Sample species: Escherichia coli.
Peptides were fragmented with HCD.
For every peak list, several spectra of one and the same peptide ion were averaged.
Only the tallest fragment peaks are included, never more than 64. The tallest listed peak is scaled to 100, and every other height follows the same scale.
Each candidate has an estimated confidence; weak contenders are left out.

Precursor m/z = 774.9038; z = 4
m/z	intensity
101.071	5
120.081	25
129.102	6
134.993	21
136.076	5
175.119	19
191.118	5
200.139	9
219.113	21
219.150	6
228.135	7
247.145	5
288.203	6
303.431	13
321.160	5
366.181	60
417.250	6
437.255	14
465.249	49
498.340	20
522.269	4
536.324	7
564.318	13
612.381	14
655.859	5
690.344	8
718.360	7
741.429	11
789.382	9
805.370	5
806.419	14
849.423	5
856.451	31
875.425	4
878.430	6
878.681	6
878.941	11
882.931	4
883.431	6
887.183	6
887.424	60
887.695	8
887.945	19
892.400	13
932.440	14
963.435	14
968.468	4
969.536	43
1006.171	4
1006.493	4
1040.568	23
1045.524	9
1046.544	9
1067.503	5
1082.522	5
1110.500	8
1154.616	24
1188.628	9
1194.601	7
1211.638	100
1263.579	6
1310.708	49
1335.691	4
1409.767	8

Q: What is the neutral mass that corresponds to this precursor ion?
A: Neutral mass: 3095.586 Da; formula: (m/z − 1.00728) × 4.

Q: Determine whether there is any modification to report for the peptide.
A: Yes. To be listed: carbamidomethylation on C9.

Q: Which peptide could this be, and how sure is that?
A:
* SNFDVLTRC(cam)TKAFFVVGNALDENPLIR	secure

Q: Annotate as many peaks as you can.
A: 120.081 -> immonium F, 175.119 -> y1, 191.118 -> int AF-CO, 200.139 -> int KA, 219.113 -> int AF, 219.150 -> int FV-CO, 247.145 -> int FV, 288.203 -> y2, 321.160 -> a3, 366.181 -> int AFF, 465.249 -> int AFFV, 498.340 -> y4, 612.381 -> y5, 655.859 -> y12++, 741.429 -> y6, 856.451 -> y7, 969.536 -> y8, 1040.568 -> y9, 1154.616 -> y10, 1211.638 -> y11, 1310.708 -> y12, 1409.767 -> y13

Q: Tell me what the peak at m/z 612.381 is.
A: Peak at m/z 612.381, assigned y5: the last 5 residues (NPLIR), charge 1+.